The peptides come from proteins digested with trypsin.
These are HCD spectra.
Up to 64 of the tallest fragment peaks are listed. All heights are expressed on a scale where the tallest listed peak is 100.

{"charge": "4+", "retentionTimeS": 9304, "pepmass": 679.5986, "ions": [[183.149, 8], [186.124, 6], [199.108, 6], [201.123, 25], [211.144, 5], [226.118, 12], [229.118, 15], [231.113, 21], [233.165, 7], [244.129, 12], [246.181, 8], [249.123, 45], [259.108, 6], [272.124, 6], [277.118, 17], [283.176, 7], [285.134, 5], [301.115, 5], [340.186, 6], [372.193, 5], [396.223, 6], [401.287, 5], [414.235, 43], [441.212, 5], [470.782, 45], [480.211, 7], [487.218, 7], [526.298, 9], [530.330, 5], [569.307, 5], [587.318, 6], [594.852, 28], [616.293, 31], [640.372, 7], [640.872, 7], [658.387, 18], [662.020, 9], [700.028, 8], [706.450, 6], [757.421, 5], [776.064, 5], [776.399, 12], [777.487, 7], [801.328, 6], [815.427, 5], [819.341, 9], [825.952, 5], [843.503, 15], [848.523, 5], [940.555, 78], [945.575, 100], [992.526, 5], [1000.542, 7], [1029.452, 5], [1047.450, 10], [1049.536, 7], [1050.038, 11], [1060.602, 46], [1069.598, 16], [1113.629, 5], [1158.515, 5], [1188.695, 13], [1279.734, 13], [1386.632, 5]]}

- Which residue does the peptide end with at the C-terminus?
  R (arginine).

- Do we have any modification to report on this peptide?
  No, none to report.

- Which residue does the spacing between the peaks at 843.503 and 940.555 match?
  A residue mass of 97.053, that of proline (P), matches the observed gap of 97.052.

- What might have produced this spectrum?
  EFIDIDGQFHSFPIEPGKQELIR
Probability: 99%
Lower-ranked matches: none close

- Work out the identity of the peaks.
  249.123: a2
259.108: b2-H2O
277.118: b2
283.176: int PGK
301.115: int DGQ
340.186: int PIE
372.193: b3-H2O
401.287: y3
470.782: y8++
487.218: b4-H2O
526.298: y9-H2O++
530.330: y4
640.372: y11++
640.872: y11++ iso1
658.387: y5
700.028: y18+++
757.421: y13++
776.064: y20+++
776.399: y20+++ iso1
825.952: y14++
843.503: y7
940.555: y8
1049.536: y18++
1050.038: y18++ iso1
1069.598: y9
1279.734: y11

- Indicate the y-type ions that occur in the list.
  y3, y4, y5, y7, y8, y9, y11, y13, y14, y18 and y20.